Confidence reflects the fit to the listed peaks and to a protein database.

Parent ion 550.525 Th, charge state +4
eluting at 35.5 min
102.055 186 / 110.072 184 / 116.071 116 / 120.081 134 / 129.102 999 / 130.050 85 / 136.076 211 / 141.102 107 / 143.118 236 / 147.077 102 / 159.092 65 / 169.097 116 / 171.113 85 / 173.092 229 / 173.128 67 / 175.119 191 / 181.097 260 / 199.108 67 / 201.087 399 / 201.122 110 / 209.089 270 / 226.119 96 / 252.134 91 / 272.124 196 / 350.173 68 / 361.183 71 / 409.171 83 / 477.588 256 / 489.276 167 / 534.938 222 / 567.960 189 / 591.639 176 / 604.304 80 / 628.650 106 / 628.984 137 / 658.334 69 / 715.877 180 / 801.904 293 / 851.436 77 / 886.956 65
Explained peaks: 102.06 a1 | 141.10 internal PA-CO | 143.12 internal AV-CO | 159.09 imm(W) | 169.10 internal PA | 171.11 internal AV | 173.09 internal AE-CO | 175.12 y1 | 181.10 y3^2 | 199.11 a2 | 201.09 internal AE | 209.09 b2-H2O | 272.12 internal AEA | 361.18 y3 | 409.17 b4-H2O | 477.59 y11^3 | 489.28 y4 | 534.94 y13^3 | 567.96 y14^3 | 591.64 y15^3 | 604.30 y5 | 658.33 y17^3 | 715.88 y11^2 | 801.90 y13^2 | 851.44 y14^2 | 886.96 y15^2
Call: EPAEAVGDWRKNIEDKADR
Probability: 99%
Other candidates: none
PTMs: none; Elemental formula: C93H147N29O33; Calculated monoisotopic mass: 2198.0716 Da; Explained intensity: 63%; Bonds covered: 9 of 18; From protein: Troponin I (B9VJM2); Location: 146-164; Order not shown by the fragments: E1-P2, A3-E4, G7-D8, W9-E14, A17-D18

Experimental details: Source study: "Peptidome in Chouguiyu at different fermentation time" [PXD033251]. Sample organism: Siniperca chuatsi. Fish homogenised in 0.01 M HCl, ethanol precipitation of protein, desalting, lyophilisation, Oasis HLB and MCX cleanup; Easy-nLC 1200 C18 90 min gradient, Q Exactive HF-X positive mode, m/z 350-1500, data-dependent top-20 MS/MS. The peptides went into the measurement without being digested by a protease. Fragmentation | HCD.